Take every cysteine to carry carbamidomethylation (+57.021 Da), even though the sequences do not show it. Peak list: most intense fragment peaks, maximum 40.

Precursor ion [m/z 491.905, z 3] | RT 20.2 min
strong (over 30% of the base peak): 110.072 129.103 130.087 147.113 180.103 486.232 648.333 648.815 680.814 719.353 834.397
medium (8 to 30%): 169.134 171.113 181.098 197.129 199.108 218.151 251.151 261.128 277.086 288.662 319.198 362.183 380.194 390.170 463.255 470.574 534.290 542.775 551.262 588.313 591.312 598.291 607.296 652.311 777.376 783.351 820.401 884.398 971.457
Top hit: LM[Oxidation]ELHGEGGAGSTAK
P(correct): 99%
Mods: oxidation on M2
Calculated mass: 1472.6929 Da
Matched intensity: 71%
Backbone bonds with an ion: 13 of 14
Observed mass: 1472.693 Da
Stretches of unproven order: G11-S12
Assignments: 147.113 is y1 | 218.151 is y2 | 319.198 is y3 | 463.255 is y5 | 534.290 is y6 | 591.312 is y7 | 648.333 is y8 | 777.376 is y9 | 834.397 is y10 | 971.457 is y11 | 486.232 is y11++ | 542.775 is y12++ | 362.183 is y12+++ | 607.296 is y13++ | 680.814 is y14++ | 261.128 is b2 | 390.170 is b3 | 129.103 is y1-H2O | 130.087 is y1-NH3 | 598.291 is y13-H2O++ | 648.815 is y14-CH4SO++ | 197.129 is b2-CH4SO | 470.574 is parent-CH4SO+++ | 251.151 is internal-LH | 277.086 is internal-M[Oxidation]E | 380.194 is internal-ELH | 110.072 is immonium H

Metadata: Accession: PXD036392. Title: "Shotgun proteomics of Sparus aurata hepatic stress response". organism=Sparus aurata. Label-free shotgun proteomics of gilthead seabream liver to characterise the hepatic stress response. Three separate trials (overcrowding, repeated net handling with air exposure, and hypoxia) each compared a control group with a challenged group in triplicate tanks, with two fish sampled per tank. Sample conditions: material: liver; trial: net handling; time: 45 days. Protein digestion was performed with trypsin. Instrument = Q Exactive.